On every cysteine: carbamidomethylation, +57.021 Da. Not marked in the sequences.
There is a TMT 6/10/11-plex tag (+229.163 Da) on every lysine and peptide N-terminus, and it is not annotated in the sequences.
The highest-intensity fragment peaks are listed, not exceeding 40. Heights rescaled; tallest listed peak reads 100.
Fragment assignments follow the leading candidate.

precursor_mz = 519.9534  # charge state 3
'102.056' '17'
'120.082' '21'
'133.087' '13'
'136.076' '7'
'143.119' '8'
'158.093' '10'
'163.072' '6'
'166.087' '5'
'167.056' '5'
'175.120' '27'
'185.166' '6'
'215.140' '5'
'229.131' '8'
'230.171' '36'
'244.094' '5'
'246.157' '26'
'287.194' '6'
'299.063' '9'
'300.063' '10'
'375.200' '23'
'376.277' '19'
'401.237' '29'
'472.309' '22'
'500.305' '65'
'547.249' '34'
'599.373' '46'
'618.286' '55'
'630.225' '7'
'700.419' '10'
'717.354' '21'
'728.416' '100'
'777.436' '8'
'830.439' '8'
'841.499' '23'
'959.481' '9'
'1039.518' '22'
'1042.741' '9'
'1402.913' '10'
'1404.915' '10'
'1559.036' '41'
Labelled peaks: 175.120 [y1 +R], 246.157 [y2 +A], 375.200 [y3 +E], 547.249 [y5 +GD], 618.286 [y6 +A], 717.354 [y7 +V], 830.439 [y8 +L], 959.481 [y9 +E], 287.194 [b1 +G], 401.237 [b2 +N], 500.305 [b3 +V], 599.373 [b4 +V], 728.416 [b5 +E], 841.499 [b6 +L], 158.093 [y1-NH3], 229.131 [y2-NH3], 472.309 [a3], 700.419 [a5], 244.094 [AGD internal], 102.056 [imm E], 230.171 [intact tag]
Putative IDs:
- GNVVELVAGDEAR (0.99)
Modifications: only the fixed ones; Explained intensity: 72%; Cleavages seen: 11 of 12; Protein match: DUF5666 domain-containing protein (H16_A0496, Q0KEC5); Position in protein: 61-73; Residues whose order the peaks leave open: G9-D10

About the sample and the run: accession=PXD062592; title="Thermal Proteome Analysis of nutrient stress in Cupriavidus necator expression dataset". Sample origin: Cupriavidus necator H16. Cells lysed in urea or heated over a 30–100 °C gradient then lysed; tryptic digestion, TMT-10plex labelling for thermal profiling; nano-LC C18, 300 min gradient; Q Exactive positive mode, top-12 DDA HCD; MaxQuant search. Experimental condition: strain: H16; material: cells. Proteins were digested with trypsin. Instrument used: Q Exactive. Fragment m/z values are singly charged equivalents where a charge could be assigned, and as recorded otherwise.